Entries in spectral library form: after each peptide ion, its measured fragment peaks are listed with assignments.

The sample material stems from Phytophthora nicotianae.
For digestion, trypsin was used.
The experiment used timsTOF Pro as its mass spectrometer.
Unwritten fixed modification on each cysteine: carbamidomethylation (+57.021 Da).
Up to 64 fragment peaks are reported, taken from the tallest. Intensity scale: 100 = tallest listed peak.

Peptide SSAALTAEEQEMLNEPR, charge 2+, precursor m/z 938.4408
1) 228.108 / 8
2) 272.176 / 7 (y2)
3) 401.226 / 5
4) 403.240 / 7
5) 404.228 / 5
6) 430.231 / 23 (b5)
7) 471.225 / 5
8) 495.279 / 10
9) 496.275 / 6
10) 496.390 / 6
11) 513.269 / 5 (b6-H2O)
12) 515.259 / 44 (y4)
13) 531.282 / 21 (b6)
14) 556.318 / 8
15) 566.289 / 6
16) 584.305 / 21 (b7-H2O)
17) 602.329 / 14
18) 615.302 / 7
19) 628.344 / 32 (y5)
20) 633.286 / 6
21) 637.795 / 8 (y10++)
22) 659.408 / 6
23) 667.863 / 6
24) 695.321 / 5
25) 713.356 / 21 (b8-H2O)
26) 714.826 / 5 (y12-H2O++)
27) 719.378 / 4
28) 723.843 / 7 (y12++)
29) 731.367 / 17 (b8)
30) 744.364 / 7
31) 759.384 / 32 (y6)
32) 762.387 / 8
33) 780.360 / 12 (y13++)
34) 803.487 / 10
35) 816.402 / 11
36) 825.864 / 5
37) 833.900 / 5
38) 841.008 / 5
39) 860.403 / 11 (b9)
40) 870.435 / 5
41) 872.416 / 7
42) 888.423 / 31 (y7)
43) 911.462 / 7
44) 988.496 / 7
45) 1016.478 / 31 (y8)
46) 1027.546 / 11
47) 1117.511 / 16 (b11)
48) 1145.535 / 20 (y9)
49) 1149.549 / 5
50) 1202.055 / 4
51) 1212.883 / 6
52) 1230.526 / 4 (b12-H2O)
53) 1249.534 / 6
54) 1274.588 / 29 (y10)
55) 1345.608 / 5 (y11)
56) 1346.614 / 15
57) 1361.616 / 5 (b13)
58) 1411.637 / 5
59) 1446.671 / 29 (y12)
60) 1475.671 / 11 (b14)
61) 1522.763 / 8
62) 1543.625 / 8
63) 1701.826 / 13 (y15)
64) 1857.873 / 100
Confidence in the match: very strong